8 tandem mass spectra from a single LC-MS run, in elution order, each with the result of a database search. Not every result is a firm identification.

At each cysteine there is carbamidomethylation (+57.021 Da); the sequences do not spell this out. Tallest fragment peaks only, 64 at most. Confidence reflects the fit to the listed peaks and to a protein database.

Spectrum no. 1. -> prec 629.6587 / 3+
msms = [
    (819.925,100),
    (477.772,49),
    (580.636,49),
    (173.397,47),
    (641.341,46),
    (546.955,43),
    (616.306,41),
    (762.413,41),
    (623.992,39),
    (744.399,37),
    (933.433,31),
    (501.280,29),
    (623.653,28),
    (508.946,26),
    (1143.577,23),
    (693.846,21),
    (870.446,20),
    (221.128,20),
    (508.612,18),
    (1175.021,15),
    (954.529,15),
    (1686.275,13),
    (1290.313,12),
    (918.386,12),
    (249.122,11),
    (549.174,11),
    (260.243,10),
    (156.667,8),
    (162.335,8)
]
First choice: FTDGGKPTEPLKDTGPAR (probable)
PTMs: none
Matched intensity: 83%
Annotated peaks:
221.128,a2
249.122,b2
477.772,y9(2+)
501.280,y5
508.612,y15(3+)
508.946,y15(3+)+i
546.955,y16(3+)
580.636,y17(3+)
616.306,y6
623.653,p-18(3+)
623.992,p-17(3+)
641.341,y12(2+)
693.846,b13(2+)
744.399,y7
762.413,y15(2+)
819.925,y16(2+)
870.446,y17(2+)
933.433,b9
954.529,y9
1143.577,b11

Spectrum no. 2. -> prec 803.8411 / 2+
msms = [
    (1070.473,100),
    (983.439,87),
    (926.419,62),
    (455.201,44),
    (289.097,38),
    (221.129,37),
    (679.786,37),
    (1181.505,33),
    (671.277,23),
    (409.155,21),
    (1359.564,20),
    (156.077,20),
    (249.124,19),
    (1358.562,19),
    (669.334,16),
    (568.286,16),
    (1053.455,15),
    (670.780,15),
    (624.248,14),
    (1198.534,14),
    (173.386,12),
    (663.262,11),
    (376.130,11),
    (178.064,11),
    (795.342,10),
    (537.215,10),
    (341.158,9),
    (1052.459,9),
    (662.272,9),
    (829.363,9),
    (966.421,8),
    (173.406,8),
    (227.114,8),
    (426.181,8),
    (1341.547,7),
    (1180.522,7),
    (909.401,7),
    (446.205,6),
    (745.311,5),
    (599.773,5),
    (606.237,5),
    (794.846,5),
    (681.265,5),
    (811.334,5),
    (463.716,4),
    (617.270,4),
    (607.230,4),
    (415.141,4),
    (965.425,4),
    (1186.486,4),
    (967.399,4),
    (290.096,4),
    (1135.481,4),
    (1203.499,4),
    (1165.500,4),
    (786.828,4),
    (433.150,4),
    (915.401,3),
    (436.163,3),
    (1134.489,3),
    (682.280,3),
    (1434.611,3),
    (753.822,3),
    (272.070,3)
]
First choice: TFCQSGPCTINNAH (secure)
PTMs: only the fixed ones
Matched intensity: 82%
Annotated peaks:
156.077,y1
221.129,a2
227.114,y2
249.124,b2
289.097,internal CQ
341.158,y3
376.130,internal CQS
409.155,b3
433.150,internal CQSG
455.201,y4
463.716,y8(2+)
537.215,b4
568.286,y5
599.773,y11(2+)
606.237,b5-18
624.248,b5
663.262,b6-18
669.334,y6
670.780,y12-18(2+)
671.277,y12-17(2+)
679.786,y12(2+)
681.265,b6
829.363,y7
926.419,y8
965.425,y9-18
966.421,y9-17
983.439,y9
1052.459,y10-18
1070.473,y10
1180.522,y11-18
1181.505,y11-17
1198.534,y11
1341.547,y12-17
1358.562,y12
1359.564,y12+i

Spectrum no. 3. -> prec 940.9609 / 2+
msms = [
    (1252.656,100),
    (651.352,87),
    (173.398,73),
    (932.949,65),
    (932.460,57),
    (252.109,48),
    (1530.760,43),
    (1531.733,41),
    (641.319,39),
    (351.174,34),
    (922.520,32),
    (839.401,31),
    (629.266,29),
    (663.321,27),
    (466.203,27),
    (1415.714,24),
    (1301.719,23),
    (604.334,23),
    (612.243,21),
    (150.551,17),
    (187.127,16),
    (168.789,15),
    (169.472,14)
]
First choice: NHVDYPVVTDHASLQ(+0.98)GK (probable)
PTMs: deamidation on Q15
Matched intensity: 54%
Annotated peaks:
252.109,b2
351.174,b3
466.203,b4
604.334,y6
612.243,b5-17
629.266,b5
839.401,b15(2+)
932.460,p-17(2+)
1252.656,y12
1415.714,y13
1530.760,y14
1531.733,b14-17

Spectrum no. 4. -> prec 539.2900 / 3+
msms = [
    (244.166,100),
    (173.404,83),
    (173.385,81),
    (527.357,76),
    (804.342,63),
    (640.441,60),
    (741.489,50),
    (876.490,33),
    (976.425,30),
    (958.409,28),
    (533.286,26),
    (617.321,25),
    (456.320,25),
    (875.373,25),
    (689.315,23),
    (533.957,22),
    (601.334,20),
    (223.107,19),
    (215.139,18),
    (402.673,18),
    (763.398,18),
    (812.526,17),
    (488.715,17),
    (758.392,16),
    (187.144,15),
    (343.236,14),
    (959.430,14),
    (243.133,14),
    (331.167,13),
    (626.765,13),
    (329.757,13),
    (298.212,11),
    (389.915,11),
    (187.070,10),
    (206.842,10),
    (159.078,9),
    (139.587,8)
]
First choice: SKSEEGAN(+0.98)ATLALVPK (secure)
PTMs: deamidation on N8
Matched intensity: 61%
Annotated peaks:
159.078,internal EG-28
187.070,internal EG
187.144,internal TL-28
215.139,internal TL
244.166,y2
298.212,internal LAL
343.236,y3
402.673,b8(2+)
456.320,y4
488.715,b10(2+)
527.357,y5
533.286,p-18(3+)
640.441,y6
689.315,b7
741.489,y7
804.342,b8
812.526,y8
875.373,b9
958.409,b10-18
976.425,b10

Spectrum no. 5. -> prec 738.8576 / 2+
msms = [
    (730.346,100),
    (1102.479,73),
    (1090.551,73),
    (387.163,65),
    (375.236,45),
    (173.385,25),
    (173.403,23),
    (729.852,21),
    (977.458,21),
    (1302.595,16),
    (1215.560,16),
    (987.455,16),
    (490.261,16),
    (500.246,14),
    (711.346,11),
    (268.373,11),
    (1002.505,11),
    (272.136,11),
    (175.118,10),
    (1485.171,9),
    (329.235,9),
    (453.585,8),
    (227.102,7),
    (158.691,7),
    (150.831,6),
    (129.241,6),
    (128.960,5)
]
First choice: RDDLPNFQ(+0.98)DISR (secure)
PTMs: deamidation on Q8
Matched intensity: 80%
Annotated peaks:
175.118,y1
272.136,b2
375.236,y3
387.163,b3
490.261,y4
500.246,b4
711.346,b6
729.852,p-18(2+)
730.346,p-17(2+)
977.458,y8
987.455,b8
1090.551,y9
1102.479,b9
1215.560,b10
1302.595,b11

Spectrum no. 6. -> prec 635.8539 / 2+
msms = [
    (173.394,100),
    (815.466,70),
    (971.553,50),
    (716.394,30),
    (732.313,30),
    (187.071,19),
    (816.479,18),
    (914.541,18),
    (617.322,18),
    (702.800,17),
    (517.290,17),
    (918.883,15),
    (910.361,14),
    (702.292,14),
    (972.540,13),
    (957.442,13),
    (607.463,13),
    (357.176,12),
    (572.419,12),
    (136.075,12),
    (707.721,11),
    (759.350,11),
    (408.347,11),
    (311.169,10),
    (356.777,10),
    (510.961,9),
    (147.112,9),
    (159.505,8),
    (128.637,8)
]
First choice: GELGVVVNNLQ(+0.98)K (uncertain) or GELGVVVN(+0.98)NLQK (outside chance) or GELGVVVNN(+0.98)LQK (outside chance)
Localization is not certain.
Annotated peaks for the first candidate:
147.112,y1
187.071,b2
357.176,b4
617.322,y5
716.394,y6
815.466,y7
914.541,y8
971.553,y9

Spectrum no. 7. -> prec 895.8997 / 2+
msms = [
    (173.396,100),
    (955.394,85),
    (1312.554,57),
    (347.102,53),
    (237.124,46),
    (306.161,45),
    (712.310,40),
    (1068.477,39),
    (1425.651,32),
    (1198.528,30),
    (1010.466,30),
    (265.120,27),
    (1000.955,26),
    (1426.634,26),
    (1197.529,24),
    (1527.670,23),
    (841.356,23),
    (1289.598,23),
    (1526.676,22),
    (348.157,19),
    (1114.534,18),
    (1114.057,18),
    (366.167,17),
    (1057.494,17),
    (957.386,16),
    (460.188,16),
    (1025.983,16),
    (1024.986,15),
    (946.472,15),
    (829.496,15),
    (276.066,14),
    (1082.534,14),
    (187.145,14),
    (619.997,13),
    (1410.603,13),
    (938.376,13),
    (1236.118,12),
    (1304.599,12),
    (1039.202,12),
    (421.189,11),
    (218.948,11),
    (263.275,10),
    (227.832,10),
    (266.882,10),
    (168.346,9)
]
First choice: TYTLDEINQ(+0.98)GYADMR (secure)
PTMs: deamidation on Q9
Matched intensity: 50%
Annotated peaks:
237.124,a2
265.120,b2
306.161,y2
348.157,b3-18
366.167,b3
421.189,y3
712.310,y6
841.356,y7
938.376,y8-17
955.394,y8
1068.477,y9
1197.529,y10
1198.528,y10+i
1312.554,y11
1425.651,y12
1526.676,y13
1527.670,y13+i

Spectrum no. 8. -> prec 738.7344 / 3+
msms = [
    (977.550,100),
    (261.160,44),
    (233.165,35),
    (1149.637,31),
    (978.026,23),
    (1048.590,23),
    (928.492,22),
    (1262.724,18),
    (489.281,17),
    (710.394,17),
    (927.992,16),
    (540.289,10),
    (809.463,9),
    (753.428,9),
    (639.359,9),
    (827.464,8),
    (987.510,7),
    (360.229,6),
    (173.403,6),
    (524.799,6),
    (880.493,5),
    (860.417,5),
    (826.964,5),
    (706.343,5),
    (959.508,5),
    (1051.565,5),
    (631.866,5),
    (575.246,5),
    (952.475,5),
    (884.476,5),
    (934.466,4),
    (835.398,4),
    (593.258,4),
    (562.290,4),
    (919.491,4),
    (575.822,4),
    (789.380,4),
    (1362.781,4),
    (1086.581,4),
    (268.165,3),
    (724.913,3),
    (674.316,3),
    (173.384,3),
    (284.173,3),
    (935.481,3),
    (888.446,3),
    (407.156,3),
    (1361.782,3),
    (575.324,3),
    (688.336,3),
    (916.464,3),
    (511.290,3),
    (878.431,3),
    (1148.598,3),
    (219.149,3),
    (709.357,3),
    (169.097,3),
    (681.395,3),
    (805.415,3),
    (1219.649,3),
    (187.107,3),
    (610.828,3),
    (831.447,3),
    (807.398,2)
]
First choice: IFVSDFGSVLTAPAVAVGQAHK (secure)
PTMs: none
Matched intensity: 80%
Annotated peaks:
169.097,internal AP
187.107,internal VS
233.165,a2
261.160,b2
268.165,internal PAV
284.173,y2
360.229,b3
407.156,internal SDFG
489.281,y10(2+)
524.799,y11(2+)
540.289,y5
562.290,b5
575.324,y12(2+)
575.822,y12(2+)+i
631.866,y13(2+)
639.359,y6
681.395,y14(2+)
709.357,b6
710.394,y7
724.913,y15(2+)
753.428,y16(2+)
809.463,y8
826.964,y17(2+)
827.464,y17(2+)+i
835.398,b8-18
880.493,y9
884.476,y18(2+)
927.992,y19(2+)
928.492,y19(2+)+i
934.466,b9-18
952.475,b9
977.550,y10
1048.590,y11
1148.598,b11-18
1149.637,y12
1219.649,b12-18
1262.724,y13
1361.782,y14
1362.781,y14+i

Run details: The material is from Ferrimicrobium acidiphilum DSM 19497. Sample conditions: run type: fraction series; strain: DSM 19497; material: cells; fraction: basic reverse phase fraction 06. Protease for the digest: trypsin. The instrument in this experiment was Orbitrap Fusion; ions were fragmented by HCD.